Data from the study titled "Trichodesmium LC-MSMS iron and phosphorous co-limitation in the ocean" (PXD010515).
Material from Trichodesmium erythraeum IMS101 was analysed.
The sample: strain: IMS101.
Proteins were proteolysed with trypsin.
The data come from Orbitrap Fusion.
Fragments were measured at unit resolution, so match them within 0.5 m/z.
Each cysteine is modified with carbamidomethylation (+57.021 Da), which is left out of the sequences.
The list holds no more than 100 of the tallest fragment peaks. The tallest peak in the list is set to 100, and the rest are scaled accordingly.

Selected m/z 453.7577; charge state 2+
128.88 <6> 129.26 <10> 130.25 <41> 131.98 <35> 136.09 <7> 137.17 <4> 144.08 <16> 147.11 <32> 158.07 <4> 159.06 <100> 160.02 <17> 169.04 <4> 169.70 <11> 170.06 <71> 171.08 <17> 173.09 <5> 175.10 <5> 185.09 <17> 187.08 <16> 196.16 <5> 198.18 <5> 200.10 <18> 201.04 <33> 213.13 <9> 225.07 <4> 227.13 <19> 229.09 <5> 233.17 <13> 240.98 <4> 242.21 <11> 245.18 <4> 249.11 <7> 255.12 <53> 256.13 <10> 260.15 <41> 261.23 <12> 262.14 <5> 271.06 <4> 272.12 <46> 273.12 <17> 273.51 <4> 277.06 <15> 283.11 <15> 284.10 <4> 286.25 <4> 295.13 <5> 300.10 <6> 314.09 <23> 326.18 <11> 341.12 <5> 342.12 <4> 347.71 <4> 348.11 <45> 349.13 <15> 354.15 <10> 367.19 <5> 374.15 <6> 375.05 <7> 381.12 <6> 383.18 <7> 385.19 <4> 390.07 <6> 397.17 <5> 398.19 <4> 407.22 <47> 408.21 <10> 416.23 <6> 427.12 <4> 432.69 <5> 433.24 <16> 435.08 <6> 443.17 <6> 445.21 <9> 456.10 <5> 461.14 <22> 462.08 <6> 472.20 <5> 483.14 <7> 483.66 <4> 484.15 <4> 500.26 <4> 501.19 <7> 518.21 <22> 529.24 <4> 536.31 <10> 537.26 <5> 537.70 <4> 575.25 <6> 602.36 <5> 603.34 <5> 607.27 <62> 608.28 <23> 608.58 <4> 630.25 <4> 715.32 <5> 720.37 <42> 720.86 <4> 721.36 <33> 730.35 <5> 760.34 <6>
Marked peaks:
- y1 +K, 147.11
- y2 +L, 260.15
- y3 +F, 407.22
- y4 +E, 536.31
- y5 +A, 607.27
- y6 +L, 720.37
- b2 +WL, 300.10
- b4 +AE, 500.26
- b6 +FL, 760.34
- y2-H2O, 242.21
- a2, 272.12
- y3 M+1, 408.21
- y5 M+1, 608.28
Sequences that fit:
1. WLAEFLK, probability 99%
Elemental formula: C46H67N9O10; Precursor mass error: -0.3 ppm; Bond coverage: 6 of 6; Taxon: Trichodesmium erythraeum; Neutral mass: 905.501 Da